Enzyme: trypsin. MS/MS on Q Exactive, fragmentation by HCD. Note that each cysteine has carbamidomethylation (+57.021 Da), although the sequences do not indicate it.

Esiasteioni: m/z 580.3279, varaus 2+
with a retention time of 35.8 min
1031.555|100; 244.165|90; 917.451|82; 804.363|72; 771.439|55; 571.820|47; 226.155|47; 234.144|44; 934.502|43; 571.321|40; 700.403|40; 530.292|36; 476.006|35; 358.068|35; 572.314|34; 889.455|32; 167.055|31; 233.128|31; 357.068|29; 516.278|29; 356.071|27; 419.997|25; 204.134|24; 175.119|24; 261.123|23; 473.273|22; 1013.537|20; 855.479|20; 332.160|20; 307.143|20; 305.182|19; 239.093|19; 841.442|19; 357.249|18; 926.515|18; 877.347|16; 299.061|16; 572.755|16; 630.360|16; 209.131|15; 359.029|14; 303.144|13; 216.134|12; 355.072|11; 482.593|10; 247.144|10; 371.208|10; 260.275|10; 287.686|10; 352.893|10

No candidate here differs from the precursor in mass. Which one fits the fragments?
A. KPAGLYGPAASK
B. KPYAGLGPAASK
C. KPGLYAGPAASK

Answer: B
Matched fragment ions of the b and y series: 12 for A, 14 for B and 12 for C.

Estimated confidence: 99%
Marked peaks: 1031.56 is y11; 771.44 is y9; 571.82 is prec-NH3^2; 226.16 is b2; 234.14 is y2; 934.50 is y10; 571.32 is prec-H2O^2; 700.40 is y8; 530.29 is y6; 233.13 is int. PY-CO; 516.28 is y11^2; 261.12 is int. PY; 473.27 is y5; 1013.54 is b11; 855.48 is b9; 332.16 is int. PYA; 305.18 is y3; 926.52 is b10; 630.36 is b6; 209.13 is b2-NH3; 216.13 is y2-H2O; 371.21 is b3-H2O